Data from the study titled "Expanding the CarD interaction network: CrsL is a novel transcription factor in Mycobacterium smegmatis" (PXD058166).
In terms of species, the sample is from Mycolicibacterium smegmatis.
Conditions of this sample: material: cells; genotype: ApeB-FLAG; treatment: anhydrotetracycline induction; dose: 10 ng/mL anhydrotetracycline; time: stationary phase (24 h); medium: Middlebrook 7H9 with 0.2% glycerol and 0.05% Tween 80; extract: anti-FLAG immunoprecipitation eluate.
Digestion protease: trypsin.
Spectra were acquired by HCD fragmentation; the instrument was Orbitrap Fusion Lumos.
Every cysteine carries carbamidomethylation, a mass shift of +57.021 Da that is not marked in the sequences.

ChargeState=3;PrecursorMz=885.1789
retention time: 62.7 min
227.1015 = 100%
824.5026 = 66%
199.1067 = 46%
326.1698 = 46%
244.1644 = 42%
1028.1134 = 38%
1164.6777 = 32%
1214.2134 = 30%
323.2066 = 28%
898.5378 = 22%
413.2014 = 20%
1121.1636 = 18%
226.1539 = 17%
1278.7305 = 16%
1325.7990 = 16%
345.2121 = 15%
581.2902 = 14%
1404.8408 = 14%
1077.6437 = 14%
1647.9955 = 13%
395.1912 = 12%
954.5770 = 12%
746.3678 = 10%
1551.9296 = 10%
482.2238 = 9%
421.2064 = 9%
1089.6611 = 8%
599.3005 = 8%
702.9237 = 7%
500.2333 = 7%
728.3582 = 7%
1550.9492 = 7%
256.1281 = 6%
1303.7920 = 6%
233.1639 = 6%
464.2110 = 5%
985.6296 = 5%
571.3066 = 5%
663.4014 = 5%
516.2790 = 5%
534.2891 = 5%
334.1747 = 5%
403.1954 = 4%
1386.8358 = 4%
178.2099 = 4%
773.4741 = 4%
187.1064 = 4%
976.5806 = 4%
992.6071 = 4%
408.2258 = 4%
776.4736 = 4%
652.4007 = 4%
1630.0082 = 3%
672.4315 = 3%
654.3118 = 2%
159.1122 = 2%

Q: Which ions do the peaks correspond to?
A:
y2 +PK	244.16
y3 +T	345.21
y6 +ITL	672.43
y7 +T	773.47
y9 +VL	985.63
y12 +PKD	1325.80
y12++	663.40
y14 +PK	1550.95
y15 +P	1648.00
y15++	824.50
y17++ +IF	954.58
y18++ +F	1028.11
y19++ +V	1077.64
y20++ +S	1121.16
y21++ +S	1164.68
y22++ +V	1214.21
y23++ +E	1278.73
b2 +PE	227.10
b3 +V	326.17
b4 +S	413.20
b5 +S	500.23
b6 +V	599.30
b7 +F	746.37
y2-H2O	226.15
b4-H2O	395.19
b5-H2O	482.22
b6-H2O	581.29
b7-H2O	728.36
a2	199.11
a6	571.31
int. VS-CO	159.11
int. VS	187.11
int. PPK	323.21
int. SVF	334.17
int. FIF	408.23
int. SSVF	421.21

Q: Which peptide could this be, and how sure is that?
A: PEVSSVFIFPPKPKDVLTITLTPK
Certainty: secure

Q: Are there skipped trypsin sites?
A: Yes: after K14 (1 in all).

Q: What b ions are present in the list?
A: b2, b3, b4, b5, b6 and b7.